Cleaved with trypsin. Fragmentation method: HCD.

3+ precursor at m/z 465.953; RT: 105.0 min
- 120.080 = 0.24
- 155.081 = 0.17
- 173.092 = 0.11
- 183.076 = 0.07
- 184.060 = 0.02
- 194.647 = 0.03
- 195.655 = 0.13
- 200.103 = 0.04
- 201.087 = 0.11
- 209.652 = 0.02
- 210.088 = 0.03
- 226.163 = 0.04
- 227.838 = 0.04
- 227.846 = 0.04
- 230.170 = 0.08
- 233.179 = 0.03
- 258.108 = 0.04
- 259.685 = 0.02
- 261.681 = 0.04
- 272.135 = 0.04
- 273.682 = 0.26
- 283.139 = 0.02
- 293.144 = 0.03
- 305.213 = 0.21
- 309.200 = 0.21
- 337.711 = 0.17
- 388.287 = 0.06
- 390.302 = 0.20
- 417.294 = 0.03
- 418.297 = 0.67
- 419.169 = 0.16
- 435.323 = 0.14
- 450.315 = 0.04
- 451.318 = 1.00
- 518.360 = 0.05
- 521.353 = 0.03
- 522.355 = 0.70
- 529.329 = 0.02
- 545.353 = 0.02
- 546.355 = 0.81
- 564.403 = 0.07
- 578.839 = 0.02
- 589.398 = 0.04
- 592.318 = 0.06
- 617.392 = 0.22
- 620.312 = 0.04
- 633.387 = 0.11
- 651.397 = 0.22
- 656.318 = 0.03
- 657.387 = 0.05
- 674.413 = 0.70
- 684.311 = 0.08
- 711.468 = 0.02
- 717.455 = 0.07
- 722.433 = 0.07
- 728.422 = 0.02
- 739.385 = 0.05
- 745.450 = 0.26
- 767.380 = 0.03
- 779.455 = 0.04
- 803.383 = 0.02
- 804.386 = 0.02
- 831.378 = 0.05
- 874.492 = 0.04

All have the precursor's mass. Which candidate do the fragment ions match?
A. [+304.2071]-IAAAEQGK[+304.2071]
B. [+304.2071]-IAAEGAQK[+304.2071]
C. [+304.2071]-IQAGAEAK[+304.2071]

Option C. b and y ions matched in the spectrum: 3 for A, 3 for B and 13 for C.

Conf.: 0.99
Fragment matches: AE-CO internal 173.092; AE-H2O internal 183.076; QA internal 200.103; AE internal 201.087; y1^2+ 226.163; GAE internal 258.108; y2^2+ 261.681; cleaved tag 305.213; a1 390.302; b1 418.297; y1 451.318; a2 518.360; y2 522.355; b2-NH3 529.329; b2 546.355; a3 589.398; b3 617.392; y3-H2O 633.387; y3 651.397; b4-NH3 657.387; b4 674.413; a5 717.455; y4 722.433; b5-NH3 728.422; b5 745.450; y5 779.455; b6 874.492